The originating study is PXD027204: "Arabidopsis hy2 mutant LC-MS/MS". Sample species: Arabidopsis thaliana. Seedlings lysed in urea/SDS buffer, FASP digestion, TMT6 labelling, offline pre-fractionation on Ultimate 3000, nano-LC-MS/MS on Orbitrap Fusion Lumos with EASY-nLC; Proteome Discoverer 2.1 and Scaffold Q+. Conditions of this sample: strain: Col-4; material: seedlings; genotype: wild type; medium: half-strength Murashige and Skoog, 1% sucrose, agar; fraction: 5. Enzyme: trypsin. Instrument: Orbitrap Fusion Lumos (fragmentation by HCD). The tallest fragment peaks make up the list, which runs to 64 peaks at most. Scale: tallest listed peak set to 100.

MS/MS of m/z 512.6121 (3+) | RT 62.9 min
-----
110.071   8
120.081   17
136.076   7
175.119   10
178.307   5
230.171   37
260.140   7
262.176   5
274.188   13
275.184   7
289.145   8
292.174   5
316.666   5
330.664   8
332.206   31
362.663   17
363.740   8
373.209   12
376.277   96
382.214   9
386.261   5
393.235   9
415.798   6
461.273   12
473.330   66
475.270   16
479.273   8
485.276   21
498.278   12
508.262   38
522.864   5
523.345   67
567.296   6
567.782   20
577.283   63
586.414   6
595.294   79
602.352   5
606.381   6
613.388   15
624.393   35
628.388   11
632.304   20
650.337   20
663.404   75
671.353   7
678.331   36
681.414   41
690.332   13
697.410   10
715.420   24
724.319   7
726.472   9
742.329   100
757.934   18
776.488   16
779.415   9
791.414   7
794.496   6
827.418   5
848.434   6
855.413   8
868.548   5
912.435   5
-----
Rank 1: [+229.1629]-YDSM[+15.9949]LGTFK[+229.1629] (prob. 99%)
Chemical formula: C64[13C]8H112N12[15N]2O20S | Monoisotopic mass: 1534.8107 Da | Precursor error: +2.4 ppm | Bonds covered: 8 of 8 | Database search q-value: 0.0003 | Precursor neutral mass: 1534.814 Da | Order taken from the database: none
Labelled peaks: 120.081 -> F immonium, 136.076 -> Y immonium, 230.171 -> cleaved tag, 262.176 -> y2²⁺, 332.206 -> y4-H2O²⁺, 376.277 -> y1, 393.235 -> b1, 508.262 -> b2, 523.345 -> y2, 567.296 -> a3, 577.283 -> b3-H2O, 595.294 -> b3, 606.381 -> y3-H2O, 624.393 -> y3, 663.404 -> y4-H2O, 678.331 -> b4-CH4SO, 681.414 -> y4, 724.319 -> b4-H2O, 742.329 -> b4, 776.488 -> y5-H2O, 791.414 -> b5-CH4SO, 794.496 -> y5, 827.418 -> a5, 848.434 -> b6-CH4SO, 855.413 -> b5, 912.435 -> b6